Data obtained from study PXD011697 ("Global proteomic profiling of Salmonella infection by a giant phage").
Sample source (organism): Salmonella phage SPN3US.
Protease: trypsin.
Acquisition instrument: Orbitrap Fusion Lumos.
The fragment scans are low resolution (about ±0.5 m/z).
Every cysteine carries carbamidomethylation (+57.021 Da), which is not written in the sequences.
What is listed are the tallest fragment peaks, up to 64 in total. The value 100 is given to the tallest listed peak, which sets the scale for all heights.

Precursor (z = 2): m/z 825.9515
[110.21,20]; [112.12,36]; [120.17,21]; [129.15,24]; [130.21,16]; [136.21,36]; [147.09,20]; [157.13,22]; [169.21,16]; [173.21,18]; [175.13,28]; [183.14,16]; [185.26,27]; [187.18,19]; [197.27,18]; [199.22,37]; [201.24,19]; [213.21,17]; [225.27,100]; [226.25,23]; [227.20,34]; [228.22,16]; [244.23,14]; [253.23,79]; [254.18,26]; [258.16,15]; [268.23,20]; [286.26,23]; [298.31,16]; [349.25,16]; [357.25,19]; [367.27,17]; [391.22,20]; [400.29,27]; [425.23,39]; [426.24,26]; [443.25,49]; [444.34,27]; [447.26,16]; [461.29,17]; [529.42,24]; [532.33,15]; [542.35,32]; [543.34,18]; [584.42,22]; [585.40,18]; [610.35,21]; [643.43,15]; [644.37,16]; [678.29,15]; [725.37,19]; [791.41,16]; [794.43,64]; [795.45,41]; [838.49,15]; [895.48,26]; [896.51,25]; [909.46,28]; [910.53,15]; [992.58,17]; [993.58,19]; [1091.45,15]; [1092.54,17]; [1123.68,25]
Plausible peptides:
* [+26.0157]-ILFENLTPLHANSR - 0.85
* another sequence or form - 0.15
PTMs: an acetaldehyde adduct on the N-terminus; Matched intensity: 34%; Neutral mass: 1649.888 Da; Order not fixed by the main ion series: I1-L2, P8-L9, A11-S13
Assigned peaks:
110.21 → Imm-H
112.12 → a1
120.17 → Imm-F
157.13 → y1-H2O
175.13 → y1
225.27 → a2
253.23 → b2
400.29 → b3
447.26 → y4
529.42 → b4
584.42 → y5
643.43 → b5
794.43 → y7
795.45 → y7+i
895.48 → y8